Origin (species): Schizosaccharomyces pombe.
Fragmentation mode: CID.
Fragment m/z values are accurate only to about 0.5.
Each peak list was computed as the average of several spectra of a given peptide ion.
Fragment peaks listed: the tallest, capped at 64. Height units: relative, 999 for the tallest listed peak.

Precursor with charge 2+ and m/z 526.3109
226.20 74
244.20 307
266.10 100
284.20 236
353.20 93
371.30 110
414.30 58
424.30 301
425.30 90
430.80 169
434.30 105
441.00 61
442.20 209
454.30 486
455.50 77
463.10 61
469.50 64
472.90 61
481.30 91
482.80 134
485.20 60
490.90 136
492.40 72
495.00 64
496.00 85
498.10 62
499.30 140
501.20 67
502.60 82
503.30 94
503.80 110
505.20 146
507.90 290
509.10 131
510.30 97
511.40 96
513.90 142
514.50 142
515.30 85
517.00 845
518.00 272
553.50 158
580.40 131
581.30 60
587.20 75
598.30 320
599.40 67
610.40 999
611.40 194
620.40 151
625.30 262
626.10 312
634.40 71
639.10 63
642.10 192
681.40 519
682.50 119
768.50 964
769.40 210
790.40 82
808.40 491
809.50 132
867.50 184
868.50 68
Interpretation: SPVSAGVPIPK
Assignment confidence: confident, 99%
Elemental formula: C48H82N12O14
Order not shown by the fragments: P8-I9, P10-K11
Interpreted peaks: y6 610.40; y8 768.50; precursor-H2O++ 517.00; y7 681.40; b9 808.40; y4 454.30; b7 598.30; y2 244.20; b5-H2O 424.30; b3 284.20; y8 13C 769.40; b5 442.20; y6 13C 611.40; y9 867.50; y5 553.50; b6 499.30; y10++ 482.80; b9 13C 809.50; b7-H2O 580.40; y7 13C 682.50; b4 371.30; y9++ 434.30; b3-H2O 266.10; b4-H2O 353.20; b6-H2O 481.30; b5-H2O 13C 425.30; b9-H2O 790.40; y2-H2O 226.20; y9 13C 868.50; b7 13C 599.40; a5 414.30